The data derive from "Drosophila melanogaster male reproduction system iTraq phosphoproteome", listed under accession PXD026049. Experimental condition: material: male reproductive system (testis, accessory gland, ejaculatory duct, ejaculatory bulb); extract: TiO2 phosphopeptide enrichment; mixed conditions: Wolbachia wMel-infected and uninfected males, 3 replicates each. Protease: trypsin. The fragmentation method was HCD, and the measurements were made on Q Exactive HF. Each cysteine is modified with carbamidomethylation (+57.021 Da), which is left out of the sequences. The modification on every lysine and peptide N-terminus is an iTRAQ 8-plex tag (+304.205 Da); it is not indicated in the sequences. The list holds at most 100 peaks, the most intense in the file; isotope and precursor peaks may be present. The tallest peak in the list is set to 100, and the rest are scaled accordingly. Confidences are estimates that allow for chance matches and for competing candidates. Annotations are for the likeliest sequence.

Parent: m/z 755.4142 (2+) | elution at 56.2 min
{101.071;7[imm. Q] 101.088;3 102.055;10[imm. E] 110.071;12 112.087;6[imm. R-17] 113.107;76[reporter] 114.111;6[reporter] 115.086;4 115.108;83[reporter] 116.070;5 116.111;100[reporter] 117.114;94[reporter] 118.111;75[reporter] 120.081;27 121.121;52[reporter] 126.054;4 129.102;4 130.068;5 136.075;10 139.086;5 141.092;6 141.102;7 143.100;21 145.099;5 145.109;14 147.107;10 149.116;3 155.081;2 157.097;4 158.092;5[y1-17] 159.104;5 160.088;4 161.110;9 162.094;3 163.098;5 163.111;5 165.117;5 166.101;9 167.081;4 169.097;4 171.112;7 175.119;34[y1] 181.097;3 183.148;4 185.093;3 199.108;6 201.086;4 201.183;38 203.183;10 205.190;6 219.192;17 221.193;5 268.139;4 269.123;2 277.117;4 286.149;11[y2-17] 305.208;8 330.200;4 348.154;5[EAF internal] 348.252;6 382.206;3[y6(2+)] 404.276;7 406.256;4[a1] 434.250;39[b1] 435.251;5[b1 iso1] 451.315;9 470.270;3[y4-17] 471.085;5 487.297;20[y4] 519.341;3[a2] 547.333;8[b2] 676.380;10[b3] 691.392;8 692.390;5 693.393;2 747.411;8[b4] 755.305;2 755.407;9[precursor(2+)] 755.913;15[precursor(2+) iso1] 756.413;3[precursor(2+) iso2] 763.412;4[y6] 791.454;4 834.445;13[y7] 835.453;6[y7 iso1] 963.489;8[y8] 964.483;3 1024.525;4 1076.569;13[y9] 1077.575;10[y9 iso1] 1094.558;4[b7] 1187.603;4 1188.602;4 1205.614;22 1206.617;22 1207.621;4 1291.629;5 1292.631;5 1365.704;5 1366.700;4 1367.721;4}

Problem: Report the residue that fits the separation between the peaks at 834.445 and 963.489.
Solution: Observed 129.044, residue mass 129.043, matched to glutamate (E).

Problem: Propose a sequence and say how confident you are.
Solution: EIEAFEALQR [very strong]